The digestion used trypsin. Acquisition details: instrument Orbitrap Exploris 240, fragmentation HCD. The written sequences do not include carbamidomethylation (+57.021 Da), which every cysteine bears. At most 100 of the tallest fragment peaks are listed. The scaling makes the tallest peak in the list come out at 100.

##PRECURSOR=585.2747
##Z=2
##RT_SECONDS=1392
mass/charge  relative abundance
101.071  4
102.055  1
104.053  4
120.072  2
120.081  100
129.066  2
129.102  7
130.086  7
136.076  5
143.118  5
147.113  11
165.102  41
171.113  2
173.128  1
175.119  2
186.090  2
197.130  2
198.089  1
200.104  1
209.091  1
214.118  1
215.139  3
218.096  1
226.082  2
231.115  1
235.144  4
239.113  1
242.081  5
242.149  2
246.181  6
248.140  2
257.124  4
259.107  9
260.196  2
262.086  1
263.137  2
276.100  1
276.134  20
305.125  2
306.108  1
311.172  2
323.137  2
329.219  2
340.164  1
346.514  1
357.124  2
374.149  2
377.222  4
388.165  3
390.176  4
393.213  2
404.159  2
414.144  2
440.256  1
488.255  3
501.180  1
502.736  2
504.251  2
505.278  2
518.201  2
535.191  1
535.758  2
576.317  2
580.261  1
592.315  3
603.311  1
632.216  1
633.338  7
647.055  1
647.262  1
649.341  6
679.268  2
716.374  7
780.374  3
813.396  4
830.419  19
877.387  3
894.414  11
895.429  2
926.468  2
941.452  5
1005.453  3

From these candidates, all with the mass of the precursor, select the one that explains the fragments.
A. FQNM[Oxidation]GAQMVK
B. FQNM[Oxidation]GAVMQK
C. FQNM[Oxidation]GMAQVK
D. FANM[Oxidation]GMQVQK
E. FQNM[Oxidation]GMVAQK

It is A, FQNM[Oxidation]GAQMVK.

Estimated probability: 99%
Annotation:
| m/z | ion |
|---|---|
| 147.11 | y1 +K |
| 246.18 | y2 +V |
| 377.22 | y3 +M |
| 505.28 | y4 +Q |
| 576.32 | y5 +A |
| 633.34 | y6 +G |
| 780.37 | y7 +M[Oxidation] |
| 894.41 | y8 +N |
| 276.13 | b2 +FQ |
| 390.18 | b3 +N |
| 129.10 | y1-H2O |
| 130.09 | y1-NH3 |
| 488.26 | y4-NH3 |
| 716.37 | y7-CH4SO |
| 830.42 | y8-CH4SO |
| 877.39 | y8-NH3 |
| 1005.45 | y9-NH3 |
| 259.11 | b2-NH3 |
| 647.26 | b6-H2O |
| 248.14 | a2 |
| 129.07 | internal GA |
| 200.10 | internal AQ |
| 231.12 | internal MV |
| 257.12 | internal GAQ |
| 262.09 | internal NM[Oxidation] |
| 276.10 | internal M[Oxidation]GA |
| 388.17 | internal GAQM |
| 404.16 | internal M[Oxidation]GAQ |
| 101.07 | immonium Q |
| 104.05 | immonium M |
| 120.08 | immonium F |